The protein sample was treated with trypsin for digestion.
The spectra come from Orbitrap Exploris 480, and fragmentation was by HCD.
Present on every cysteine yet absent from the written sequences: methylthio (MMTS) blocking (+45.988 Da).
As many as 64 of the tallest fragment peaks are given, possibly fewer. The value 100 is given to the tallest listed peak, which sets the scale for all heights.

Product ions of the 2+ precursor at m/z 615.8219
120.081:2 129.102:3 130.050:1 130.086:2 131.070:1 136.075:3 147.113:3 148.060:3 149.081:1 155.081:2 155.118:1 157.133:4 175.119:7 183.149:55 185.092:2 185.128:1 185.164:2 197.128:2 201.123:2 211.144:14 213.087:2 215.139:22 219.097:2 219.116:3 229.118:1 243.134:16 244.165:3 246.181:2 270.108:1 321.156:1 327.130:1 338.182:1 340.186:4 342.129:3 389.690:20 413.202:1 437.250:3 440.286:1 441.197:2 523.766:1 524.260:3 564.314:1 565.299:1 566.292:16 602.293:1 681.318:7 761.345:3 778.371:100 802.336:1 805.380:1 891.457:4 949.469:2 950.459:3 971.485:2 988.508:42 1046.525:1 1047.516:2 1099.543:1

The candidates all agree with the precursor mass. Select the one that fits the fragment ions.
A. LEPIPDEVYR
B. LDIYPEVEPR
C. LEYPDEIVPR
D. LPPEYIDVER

The peptide is LEPIPDEVYR (A). The b and y ion matches total 11 for A, 2 for B, 3 for C and 2 for D.

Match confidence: firm, 99%
Assigned peaks: 136.075 imm. Y, 175.119 y1, 183.149 internal PI-CO, 185.092 internal PD-CO, 201.123 internal EV-CO, 211.144 internal PI, 213.087 internal PD, 215.139 a2, 229.118 internal EV, 243.134 b2, 321.156 y2-NH3, 338.182 y2, 340.186 b3, 342.129 internal PDE, 389.690 y6++, 437.250 y3, 441.197 internal PDEV, 566.292 y4, 681.318 y5, 761.345 y6-NH3, 778.371 y6, 891.457 y7, 971.485 y8-NH3, 988.508 y8, 1099.543 y9-H2O